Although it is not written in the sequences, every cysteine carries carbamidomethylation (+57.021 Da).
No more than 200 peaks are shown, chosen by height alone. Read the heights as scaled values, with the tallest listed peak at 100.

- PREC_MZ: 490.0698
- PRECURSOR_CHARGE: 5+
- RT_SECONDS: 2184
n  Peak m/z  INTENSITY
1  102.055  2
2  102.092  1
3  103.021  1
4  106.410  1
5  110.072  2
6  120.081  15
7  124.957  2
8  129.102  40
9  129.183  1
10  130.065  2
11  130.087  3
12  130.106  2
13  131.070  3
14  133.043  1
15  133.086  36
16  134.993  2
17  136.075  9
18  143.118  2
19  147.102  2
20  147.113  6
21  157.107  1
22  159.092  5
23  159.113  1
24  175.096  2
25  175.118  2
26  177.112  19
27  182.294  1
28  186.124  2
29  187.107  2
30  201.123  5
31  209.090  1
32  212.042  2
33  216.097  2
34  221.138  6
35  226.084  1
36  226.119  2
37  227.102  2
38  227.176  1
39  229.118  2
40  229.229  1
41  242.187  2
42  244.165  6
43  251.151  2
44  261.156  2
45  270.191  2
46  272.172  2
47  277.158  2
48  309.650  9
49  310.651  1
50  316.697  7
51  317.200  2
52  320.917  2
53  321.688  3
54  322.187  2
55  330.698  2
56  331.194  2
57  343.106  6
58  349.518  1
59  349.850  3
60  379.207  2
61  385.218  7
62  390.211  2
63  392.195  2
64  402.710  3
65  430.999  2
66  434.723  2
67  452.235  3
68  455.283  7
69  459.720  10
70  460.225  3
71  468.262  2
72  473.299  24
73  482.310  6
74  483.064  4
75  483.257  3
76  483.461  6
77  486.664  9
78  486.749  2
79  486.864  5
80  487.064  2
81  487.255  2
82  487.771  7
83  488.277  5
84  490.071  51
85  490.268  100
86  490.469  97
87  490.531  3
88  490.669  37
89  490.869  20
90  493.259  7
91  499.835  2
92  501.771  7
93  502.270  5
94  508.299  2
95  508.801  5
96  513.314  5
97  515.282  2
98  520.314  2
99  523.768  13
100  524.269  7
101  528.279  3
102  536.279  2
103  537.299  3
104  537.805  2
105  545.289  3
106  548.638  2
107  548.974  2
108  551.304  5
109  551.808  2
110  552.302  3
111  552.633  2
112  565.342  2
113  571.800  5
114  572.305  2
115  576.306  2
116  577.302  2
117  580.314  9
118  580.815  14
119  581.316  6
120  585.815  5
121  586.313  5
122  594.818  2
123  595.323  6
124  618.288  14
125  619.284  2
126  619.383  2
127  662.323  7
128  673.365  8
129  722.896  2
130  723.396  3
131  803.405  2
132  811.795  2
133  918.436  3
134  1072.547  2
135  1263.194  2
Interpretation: RLDKFNEVVSVLKDGKPEMNK
Confidence in the match: secure, 99%
Calculated mass: 2445.3050 Da
Precursor mass error: +3.1 ppm
Explained intensity: 61%
Source protein: Unconventional myosin-VI (MYO6, Q9UM54)
Organism: Homo sapiens
Observed mass: 2445.313 Da
Fragment ions: [(102.055, "imm(E)"), (120.081, "imm(F)"), (129.102, "y1-H2O"), (130.087, "y1-NH3"), (147.113, "y1"), (261.156, "y2"), (270.191, "b2"), (309.650, "y5++"), (321.688, "b5-H2O++"), (322.187, "b5-H2O++ iso1"), (330.698, "b5++"), (349.518, "y9+++"), (379.207, "b6-NH3++"), (385.218, "b3"), (390.211, "internal KFN"), (392.195, "y3"), (452.235, "b7++"), (459.720, "y8++"), (460.225, "y8++ iso1"), (486.664, "precursor-NH3^5"), (486.864, "precursor-NH3^5 iso1"), (487.064, "precursor-NH3^5 iso2"), (490.071, "precursor^5"), (490.268, "precursor^5 iso1"), (490.469, "precursor^5 iso2"), (490.669, "precursor^5 iso3"), (493.259, "b8-NH3++"), (501.771, "b8++"), (502.270, "b8++ iso1"), (513.314, "b4"), (515.282, "y14+++"), (523.768, "y9++"), (524.269, "y9++ iso1"), (548.638, "b14+++"), (548.974, "b14+++ iso1"), (551.304, "b9++"), (551.808, "b9++ iso1"), (571.800, "y10-NH3++"), (572.305, "y10-NH3++ iso1"), (580.314, "y10++"), (585.815, "b10-H2O++"), (586.313, "b10-NH3++"), (594.818, "b10++"), (618.288, "y5"), (673.365, "y12++"), (722.896, "y13++"), (723.396, "y13++ iso1"), (803.405, "y7"), (918.436, "y8")]

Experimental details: Organism: Homo sapiens. Experimental condition: strain: HUVEC; material: endothelial cell lysate immunoprecipitate; genotype: p130Cas 15F mutant overexpression; treatment: VEGF; time: 30 min; extract: p130Cas IP; method: nanoLC-MS/MS Q Exactive, label-free DDA. Digestion protease: trypsin. MS/MS fragmentation: HCD.